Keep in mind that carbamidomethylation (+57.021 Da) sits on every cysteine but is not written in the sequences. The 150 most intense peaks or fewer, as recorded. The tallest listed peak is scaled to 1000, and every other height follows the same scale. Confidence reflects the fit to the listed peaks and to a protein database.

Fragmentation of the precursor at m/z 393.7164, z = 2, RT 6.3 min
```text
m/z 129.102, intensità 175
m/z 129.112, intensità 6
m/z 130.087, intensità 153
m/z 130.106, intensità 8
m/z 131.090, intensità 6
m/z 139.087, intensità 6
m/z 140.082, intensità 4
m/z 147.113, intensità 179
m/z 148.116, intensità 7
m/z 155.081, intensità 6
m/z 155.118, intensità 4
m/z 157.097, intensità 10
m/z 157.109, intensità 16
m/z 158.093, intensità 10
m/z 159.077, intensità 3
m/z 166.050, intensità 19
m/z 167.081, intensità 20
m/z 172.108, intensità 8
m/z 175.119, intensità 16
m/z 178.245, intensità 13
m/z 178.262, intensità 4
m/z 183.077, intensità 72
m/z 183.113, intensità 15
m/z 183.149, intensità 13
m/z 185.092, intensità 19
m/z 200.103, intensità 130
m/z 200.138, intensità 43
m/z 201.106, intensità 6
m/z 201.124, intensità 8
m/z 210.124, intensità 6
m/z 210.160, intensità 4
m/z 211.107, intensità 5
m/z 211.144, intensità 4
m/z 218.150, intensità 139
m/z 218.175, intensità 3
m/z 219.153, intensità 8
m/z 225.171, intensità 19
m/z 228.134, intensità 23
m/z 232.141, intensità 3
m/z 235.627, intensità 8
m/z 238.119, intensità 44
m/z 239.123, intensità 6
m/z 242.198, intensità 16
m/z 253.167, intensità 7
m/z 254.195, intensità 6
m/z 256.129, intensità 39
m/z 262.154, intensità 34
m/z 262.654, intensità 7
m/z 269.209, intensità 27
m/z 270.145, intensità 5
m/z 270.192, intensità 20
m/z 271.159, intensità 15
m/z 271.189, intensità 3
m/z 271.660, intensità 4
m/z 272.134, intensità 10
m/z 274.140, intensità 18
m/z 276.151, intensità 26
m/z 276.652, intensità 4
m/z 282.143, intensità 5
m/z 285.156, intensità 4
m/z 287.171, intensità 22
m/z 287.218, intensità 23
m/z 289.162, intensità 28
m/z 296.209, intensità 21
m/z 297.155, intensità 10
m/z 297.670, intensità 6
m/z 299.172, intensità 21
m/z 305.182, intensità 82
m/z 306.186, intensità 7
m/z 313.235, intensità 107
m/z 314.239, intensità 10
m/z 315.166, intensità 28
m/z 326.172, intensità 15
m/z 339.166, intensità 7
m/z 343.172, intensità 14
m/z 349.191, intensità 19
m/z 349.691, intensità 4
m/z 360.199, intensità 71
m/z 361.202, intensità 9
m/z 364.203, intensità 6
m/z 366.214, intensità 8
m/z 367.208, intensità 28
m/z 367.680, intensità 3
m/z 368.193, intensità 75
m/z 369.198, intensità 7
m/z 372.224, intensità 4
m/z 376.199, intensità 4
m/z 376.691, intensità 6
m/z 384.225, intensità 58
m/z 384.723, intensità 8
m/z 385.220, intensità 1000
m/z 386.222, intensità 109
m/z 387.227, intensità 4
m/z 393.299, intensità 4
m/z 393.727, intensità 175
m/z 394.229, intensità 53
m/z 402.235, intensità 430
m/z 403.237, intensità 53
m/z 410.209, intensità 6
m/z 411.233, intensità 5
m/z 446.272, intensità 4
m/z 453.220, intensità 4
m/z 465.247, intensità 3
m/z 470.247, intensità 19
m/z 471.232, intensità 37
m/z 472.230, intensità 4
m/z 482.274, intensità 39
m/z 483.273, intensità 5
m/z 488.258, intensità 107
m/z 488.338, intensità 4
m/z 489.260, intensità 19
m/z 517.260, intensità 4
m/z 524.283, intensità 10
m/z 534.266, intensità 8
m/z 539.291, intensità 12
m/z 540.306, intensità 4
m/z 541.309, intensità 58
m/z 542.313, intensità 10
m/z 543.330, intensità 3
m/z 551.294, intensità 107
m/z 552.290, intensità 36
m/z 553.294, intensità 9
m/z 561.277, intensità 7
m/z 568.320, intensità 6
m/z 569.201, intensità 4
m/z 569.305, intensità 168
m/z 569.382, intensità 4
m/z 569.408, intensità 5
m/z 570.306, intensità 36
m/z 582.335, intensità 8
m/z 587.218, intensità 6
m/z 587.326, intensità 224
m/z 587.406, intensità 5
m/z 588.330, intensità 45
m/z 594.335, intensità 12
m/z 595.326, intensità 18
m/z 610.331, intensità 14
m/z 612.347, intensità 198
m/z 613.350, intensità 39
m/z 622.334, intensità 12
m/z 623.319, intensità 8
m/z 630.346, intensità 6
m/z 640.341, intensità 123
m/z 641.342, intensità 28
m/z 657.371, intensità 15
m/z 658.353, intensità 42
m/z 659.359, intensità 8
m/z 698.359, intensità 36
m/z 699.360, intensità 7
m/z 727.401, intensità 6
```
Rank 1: AQVQAGGR [0.99]
Elemental formula: C31H55N13O11
Share of listed intensity explained: 16%
Bond coverage: 6 of 7
Precursor neutral mass: 785.418 Da
Stretches of unproven order: A1-Q2
Peak assignments: 175.119 = y1 | 232.141 = y2 | 289.162 = y3 | 360.199 = y4 | 488.258 = y5 | 587.326 = y6 | 200.103 = b2 | 299.172 = b3 | 157.109 = y1-H2O | 158.093 = y1-NH3 | 272.134 = y3-NH3 | 343.172 = y4-NH3 | 471.232 = y5-NH3 | 698.359 = y7-NH3 | 183.077 = b2-NH3 | 282.143 = b3-NH3 | 172.108 = a2 | 129.112 = imm. R | 201.106 = b2 M+1 | 361.202 = y4 M+1 | 489.260 = y5 M+1 | 588.330 = y6 M+1 | 699.360 = y7-NH3 M+1
Probable second peptide in the scan: RIDPSAK, 2+, precursor 393.73. Ions: 147.113 = y1 | 218.150 = y2 | 270.192 = b2 | 305.182 = y3 | 385.220 = b3 | 402.235 = y4 | 482.274 = b4 | 517.260 = y5 | 569.305 = b5 | 630.346 = y6 | 640.341 = b6

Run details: Organism: Moorella thermoacetica ATCC 39073. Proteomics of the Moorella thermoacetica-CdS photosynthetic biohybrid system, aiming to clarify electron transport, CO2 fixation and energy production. Conditions of this sample: strain: ATCC 39073. Cleaved with trypsin. Fragmentation was carried out by HCD, with Orbitrap Fusion Lumos as the instrument.